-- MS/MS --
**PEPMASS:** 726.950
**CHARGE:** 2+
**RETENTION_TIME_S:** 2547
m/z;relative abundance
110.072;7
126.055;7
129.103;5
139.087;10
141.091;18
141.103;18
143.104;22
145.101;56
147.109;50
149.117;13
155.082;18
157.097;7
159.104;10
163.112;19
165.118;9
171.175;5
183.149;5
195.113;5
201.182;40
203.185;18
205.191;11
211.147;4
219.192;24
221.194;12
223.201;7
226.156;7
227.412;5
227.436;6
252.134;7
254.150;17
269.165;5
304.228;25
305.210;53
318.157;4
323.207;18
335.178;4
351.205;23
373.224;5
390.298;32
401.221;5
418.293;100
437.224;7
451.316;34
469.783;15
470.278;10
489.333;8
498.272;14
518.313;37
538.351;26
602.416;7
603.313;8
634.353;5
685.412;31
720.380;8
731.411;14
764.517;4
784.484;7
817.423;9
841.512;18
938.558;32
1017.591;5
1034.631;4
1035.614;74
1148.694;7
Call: [+304.2054]-IPPGVFSK[+304.2054] (prob. 99%)
Modifications: an iTRAQ 8-plex tag on the N-terminus and an iTRAQ 8-plex tag on K8
Formula: C55[13C]14H113N15[15N]2O16
Bond coverage: 7 of 7
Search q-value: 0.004
From protein: Proline and arginine rich end leucine rich repeat protein (PRELP, A0A8C2R371)
Residues: 184-191
Residues whose order the peaks leave open: none
Peak assignments: 252.134 (internal-PPG), 254.150 (internal-PGV), 305.210 (whole tag), 351.205 (internal-PPGV), 390.298 (a(1)), 418.293 (b(1)), 451.316 (y(1)), 469.783 (y(6)^2+), 498.272 (internal-PPGVF), 518.313 (y(7)^2+), 538.351 (y(2)), 685.412 (y(3)), 784.484 (y(4)), 841.512 (y(5)), 938.558 (y(6)), 1017.591 (y(7)-H2O), 1035.614 (y(7))

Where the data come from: The sample was obtained from Capra hircus. enzyme=trypsin. Tandem mass spectra were obtained on Q Exactive HF.